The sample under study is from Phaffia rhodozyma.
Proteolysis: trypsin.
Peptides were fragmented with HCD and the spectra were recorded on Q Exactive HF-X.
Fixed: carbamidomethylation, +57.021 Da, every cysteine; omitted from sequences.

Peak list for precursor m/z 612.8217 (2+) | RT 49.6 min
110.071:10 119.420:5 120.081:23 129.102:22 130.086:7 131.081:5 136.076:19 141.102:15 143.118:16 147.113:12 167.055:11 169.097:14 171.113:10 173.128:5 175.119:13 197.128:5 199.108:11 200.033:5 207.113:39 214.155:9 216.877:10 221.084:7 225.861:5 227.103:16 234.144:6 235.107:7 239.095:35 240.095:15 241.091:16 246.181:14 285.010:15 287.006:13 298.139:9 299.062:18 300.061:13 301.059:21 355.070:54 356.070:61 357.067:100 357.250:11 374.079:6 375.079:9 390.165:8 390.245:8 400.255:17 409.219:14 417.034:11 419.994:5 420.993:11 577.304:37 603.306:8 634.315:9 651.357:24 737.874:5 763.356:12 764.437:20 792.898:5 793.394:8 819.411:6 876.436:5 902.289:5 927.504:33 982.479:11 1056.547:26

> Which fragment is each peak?
* 577.304 = y8++
* 927.504 = y6
* 1056.547 = y7
* 651.357 = y4
* 120.081 = Imm-F
* 764.437 = y5
* 136.076 = Imm-Y
* 141.102 = a2
* 169.097 = b2
* 409.219 = y3
* 175.119 = y1
* 298.139 = b3
* 390.165 = internal PEY

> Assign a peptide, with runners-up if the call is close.
APEYLK[GG]SFR - 0.99

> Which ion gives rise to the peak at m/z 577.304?
m/z 577.304: y8++, the last 8 residues (PEYLKSFR), charge 2+.

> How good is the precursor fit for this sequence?
Against the calculated m/z of 612.8222, the error is -0.8 ppm.